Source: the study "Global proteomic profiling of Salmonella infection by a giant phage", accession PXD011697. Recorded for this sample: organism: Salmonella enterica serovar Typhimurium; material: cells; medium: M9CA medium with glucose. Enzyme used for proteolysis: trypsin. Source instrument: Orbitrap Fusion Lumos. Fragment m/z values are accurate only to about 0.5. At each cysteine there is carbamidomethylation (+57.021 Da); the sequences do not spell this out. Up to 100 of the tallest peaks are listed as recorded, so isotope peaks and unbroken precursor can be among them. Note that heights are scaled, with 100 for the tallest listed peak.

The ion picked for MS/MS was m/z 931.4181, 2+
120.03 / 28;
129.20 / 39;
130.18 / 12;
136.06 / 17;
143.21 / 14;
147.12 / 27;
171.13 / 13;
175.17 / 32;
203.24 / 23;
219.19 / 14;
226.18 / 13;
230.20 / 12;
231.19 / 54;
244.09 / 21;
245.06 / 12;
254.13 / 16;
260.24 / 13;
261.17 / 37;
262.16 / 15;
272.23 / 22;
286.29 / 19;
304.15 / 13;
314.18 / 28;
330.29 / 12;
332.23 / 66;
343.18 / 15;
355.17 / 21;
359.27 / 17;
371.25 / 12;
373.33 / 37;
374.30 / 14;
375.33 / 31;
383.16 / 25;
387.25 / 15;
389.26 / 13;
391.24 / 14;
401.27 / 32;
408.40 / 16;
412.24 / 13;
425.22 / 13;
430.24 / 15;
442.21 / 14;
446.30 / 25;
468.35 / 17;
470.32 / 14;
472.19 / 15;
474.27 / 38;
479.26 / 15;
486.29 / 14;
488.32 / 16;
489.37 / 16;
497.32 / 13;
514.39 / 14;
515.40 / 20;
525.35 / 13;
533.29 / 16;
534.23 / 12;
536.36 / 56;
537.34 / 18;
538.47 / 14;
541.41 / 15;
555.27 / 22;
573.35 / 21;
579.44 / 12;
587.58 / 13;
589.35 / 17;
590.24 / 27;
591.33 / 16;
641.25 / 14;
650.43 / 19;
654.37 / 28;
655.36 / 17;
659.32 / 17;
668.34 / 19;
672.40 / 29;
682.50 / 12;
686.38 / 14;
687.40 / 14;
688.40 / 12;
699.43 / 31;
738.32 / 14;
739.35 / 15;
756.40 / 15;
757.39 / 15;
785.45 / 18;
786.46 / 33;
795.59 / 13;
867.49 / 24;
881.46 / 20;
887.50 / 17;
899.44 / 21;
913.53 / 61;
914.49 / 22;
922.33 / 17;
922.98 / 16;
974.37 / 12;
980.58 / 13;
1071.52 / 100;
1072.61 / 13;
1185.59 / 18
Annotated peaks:
y1	147.12
y2	261.17
y4	479.26
y5	536.36
y6	699.43
y7	786.46
y8	887.50
y9	974.37
y10	1071.52
y11	1185.59
b2	231.19
b5	533.29
b6	590.24
y1-H2O	129.20
b3-H2O	314.18
b4-H2O	401.27
b6-NH3	573.35
b7-H2O	659.32
a2	203.24
a3	304.15
a4	391.24
y3 or b3	332.23
imm(F)	120.03
imm(Y)	136.06
y5 13C	537.34
y10 13C	1072.61
Likeliest peptide: [Delta:H(2)C(2)]-FGTSNGSNPSTSYGFANK
Estimated confidence: strong, 85%
Mods: an acetaldehyde adduct on the N-terminus
Precursor error: -3.3 ppm
Backbone bonds with an ion: 13 of 17
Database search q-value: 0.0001
Observed mass: 1860.822 Da